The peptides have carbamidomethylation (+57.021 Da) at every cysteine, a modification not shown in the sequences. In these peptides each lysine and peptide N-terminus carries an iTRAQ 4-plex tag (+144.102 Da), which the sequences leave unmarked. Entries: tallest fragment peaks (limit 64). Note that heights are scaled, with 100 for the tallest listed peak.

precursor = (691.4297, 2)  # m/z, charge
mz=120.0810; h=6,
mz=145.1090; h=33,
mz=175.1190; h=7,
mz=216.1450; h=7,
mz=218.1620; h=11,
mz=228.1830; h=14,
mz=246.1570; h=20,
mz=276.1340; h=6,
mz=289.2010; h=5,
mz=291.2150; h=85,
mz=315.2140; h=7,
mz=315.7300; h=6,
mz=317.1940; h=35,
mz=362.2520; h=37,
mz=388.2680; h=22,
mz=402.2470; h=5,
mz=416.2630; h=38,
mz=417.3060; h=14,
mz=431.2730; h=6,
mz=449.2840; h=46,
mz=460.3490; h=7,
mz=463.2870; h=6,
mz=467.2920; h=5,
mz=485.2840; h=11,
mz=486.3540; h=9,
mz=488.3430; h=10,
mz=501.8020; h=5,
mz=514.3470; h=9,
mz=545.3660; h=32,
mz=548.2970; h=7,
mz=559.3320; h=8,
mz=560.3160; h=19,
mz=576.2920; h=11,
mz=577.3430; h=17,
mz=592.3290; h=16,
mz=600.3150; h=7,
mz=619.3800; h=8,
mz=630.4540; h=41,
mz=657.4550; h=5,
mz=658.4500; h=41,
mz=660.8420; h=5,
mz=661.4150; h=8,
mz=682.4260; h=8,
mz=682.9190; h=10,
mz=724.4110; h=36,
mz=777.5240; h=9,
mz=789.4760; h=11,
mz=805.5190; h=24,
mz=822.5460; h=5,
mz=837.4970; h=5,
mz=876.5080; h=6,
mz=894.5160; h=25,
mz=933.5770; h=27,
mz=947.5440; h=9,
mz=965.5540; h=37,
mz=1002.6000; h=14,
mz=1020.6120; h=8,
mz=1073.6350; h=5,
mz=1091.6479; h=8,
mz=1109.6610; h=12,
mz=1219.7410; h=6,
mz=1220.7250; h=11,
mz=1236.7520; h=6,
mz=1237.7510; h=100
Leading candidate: KAGIFQSAK
Estimated confidence: 99%
Mods: only the fixed ones
Formula: C55[13C]9H108N15[15N]3O15
Share of listed intensity explained: 60%
Bonds covered: 8 of 8
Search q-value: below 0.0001
From protein: Cytochrome c oxidase subunit 6C (Cox6c, Q9CPQ1)
Residues: 68-76
Taxon: Mus musculus
Residues the ladder does not order: none
Fragment ions: 291.22 y1, 362.25 y2, 449.28 y3, 577.34 y4, 724.41 y5, 837.50 y6, 894.52 y7, 965.55 y8, 417.31 b1, 488.34 b2, 545.37 b3, 658.45 b4, 805.52 b5, 933.58 b6, 467.29 b6++, 1020.61 b7, 1091.65 b8, 431.27 y3-H2O, 559.33 y4-H2O, 560.32 y4-NH3, 876.51 y7-H2O, 947.54 y8-H2O, 1002.60 b7-H2O, 501.80 b7-H2O++, 1073.64 b8-H2O, 460.35 a2, 630.45 a4, 777.52 a5, 682.43 prec-H2O++, 682.92 prec-NH3++, 276.13 int(FQ), 120.08 F immonium, 145.11 whole tag

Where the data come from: Sample species: Mus musculus. Sample details: material: sperm; itraq mix: Cmtm4 knockout and wild type. Protease for the digest: trypsin. Acquisition was done on Q Exactive.